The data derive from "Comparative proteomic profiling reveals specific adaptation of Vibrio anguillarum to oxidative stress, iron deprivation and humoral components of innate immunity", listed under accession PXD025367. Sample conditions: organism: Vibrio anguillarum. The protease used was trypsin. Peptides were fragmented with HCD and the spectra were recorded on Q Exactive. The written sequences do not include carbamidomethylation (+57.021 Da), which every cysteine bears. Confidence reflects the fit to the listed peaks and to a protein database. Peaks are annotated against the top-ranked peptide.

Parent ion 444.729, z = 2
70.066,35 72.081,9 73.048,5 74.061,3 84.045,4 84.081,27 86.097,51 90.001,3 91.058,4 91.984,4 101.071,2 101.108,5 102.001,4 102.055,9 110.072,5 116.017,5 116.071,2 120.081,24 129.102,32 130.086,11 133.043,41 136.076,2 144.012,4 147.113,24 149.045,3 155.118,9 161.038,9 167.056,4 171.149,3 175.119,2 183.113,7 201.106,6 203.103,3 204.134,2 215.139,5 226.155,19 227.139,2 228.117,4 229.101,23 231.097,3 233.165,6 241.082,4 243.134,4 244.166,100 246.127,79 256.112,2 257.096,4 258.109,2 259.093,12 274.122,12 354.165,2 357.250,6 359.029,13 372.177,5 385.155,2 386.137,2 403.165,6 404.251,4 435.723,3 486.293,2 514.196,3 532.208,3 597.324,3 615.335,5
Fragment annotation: y1 at 147.11 | y2 at 244.17 | y3 at 357.25 | y4 at 486.29 | y5 at 615.34 | b2 at 274.12 | b3 at 403.17 | b4 at 532.21 | y1-H2O at 129.10 | y1-NH3 at 130.09 | y2-H2O at 226.16 | y2-NH3 at 227.14 | y5-H2O at 597.32 | b2-H2O at 256.11 | b3-H2O at 385.16 | b3-NH3 at 386.14 | b4-H2O at 514.20 | a1 at 133.04 | a2 at 246.13 | prec-H2O^2 at 435.72 | internal LQ(+0.98)-CO at 215.14 | internal Q(+0.98)E-CO at 231.10 | internal Q(+0.98)E-H2O at 241.08 | internal LQ(+0.98) at 243.13 | internal Q(+0.98)E at 259.09 | internal LQ(+0.98)E-H2O at 354.17 | internal LQ(+0.98)E at 372.18 | imm(P) at 70.07 | imm(E-H2O) at 84.05 | imm(K-NH3) at 84.08 | imm(L/I) at 86.10 | imm(K) at 101.11 | imm(E) at 102.06
Rank 1: CLQ(+0.98)EIPK, secure
Chemical formula: C38H65N9O13S
Theoretical neutral mass: 887.4423 Da
Backbone bonds with an ion: 5 of 6
Observed mass: 887.443 Da
Residues whose order the peaks leave open: C1-L2